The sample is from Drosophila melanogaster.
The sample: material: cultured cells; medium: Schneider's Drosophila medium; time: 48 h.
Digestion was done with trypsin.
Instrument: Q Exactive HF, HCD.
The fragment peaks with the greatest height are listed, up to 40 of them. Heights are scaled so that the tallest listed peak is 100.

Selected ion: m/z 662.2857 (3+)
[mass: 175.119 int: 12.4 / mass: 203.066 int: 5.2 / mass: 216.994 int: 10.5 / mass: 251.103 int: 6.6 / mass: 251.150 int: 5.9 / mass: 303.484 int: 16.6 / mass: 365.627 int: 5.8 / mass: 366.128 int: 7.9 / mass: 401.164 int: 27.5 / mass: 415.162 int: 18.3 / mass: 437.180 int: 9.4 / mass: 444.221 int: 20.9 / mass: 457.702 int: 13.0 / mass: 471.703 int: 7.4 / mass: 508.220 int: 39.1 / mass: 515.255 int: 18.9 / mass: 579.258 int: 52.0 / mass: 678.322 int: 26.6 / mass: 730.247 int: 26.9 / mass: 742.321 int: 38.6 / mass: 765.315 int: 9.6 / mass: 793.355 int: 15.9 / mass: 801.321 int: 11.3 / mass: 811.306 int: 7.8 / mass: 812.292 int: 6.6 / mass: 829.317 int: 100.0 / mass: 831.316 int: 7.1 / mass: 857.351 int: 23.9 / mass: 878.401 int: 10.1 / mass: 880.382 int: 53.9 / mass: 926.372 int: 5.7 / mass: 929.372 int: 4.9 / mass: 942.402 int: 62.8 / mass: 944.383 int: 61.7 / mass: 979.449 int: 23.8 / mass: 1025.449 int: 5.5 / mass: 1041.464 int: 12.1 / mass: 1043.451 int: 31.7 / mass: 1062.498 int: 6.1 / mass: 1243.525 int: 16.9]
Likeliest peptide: TDM[+15.9949]DHNVIVSDYAAM[+15.9949]DR
Probability correct: 0.99
Monoisotopic mass: 1983.8302 Da | Precursor mass error: +2.5 ppm | Intensity explained: 88% | Bonds covered: 10 of 16 | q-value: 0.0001 | From protein: T-complex protein 1 subunit delta (CCT4, Q9VK69) | Location: 252-268
Fragment assignments:
829.317 → b7
942.402 → b8
944.383 → y8
880.382 → y8-CH4SO
579.258 → y5
508.220 → y4
742.321 → y6
1043.451 → y9
730.247 → b6
678.322 → y6-CH4SO
857.351 → y7
979.449 → y9-CH4SO
444.221 → y4-CH4SO
515.255 → y5-CH4SO
415.162 → b7++
1243.525 → b11
793.355 → y7-CH4SO
175.119 → y1
1041.464 → b9
801.321 → a7
878.401 → b8-CH4SO
765.315 → b7-CH4SO
437.180 → y3
366.128 → internal SDY
811.306 → b7-H2O
471.703 → b8++
812.292 → b7-NH3
365.627 → b6++
926.372 → y8-H2O
203.066 → internal SD